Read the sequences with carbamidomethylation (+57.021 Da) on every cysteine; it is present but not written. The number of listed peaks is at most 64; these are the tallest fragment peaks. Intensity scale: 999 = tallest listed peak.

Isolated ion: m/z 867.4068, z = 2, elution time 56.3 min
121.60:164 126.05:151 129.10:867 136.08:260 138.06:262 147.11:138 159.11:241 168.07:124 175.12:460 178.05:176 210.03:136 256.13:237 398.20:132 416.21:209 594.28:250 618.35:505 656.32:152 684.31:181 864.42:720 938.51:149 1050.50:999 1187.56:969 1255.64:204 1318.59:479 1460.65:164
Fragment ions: y1 (175.12), b3-H2O (256.13), b5-H2O (398.20), b5 (416.21), y10^2+ (594.28), y6 (618.35), b7 (684.31), y8 (864.42), y9 (1050.50), y10 (1187.56), y11 (1318.59), y13 (1460.65)
ID: SSVAAMHWMDGSVVTR, probable
Chemical formula: C73H116N22O23S2; Error: -2.0 ppm; Share of listed intensity explained: 64%; Bonds covered: 7 of 15; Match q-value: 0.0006; Protein match: Vitamin K-dependent protein Z (PROZ, P22891); Location: 344-359; Residues whose order the peaks leave open: S1-V3, M9-D10, G11-T15

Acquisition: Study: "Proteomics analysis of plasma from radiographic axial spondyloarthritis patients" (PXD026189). This sample is of Homo sapiens origin. The sample: material: depleted plasma; treatment: adalimumab; clinical group: axial spondyloarthritis, responder. The digesting enzyme was trypsin. Instrument | Q Exactive HF.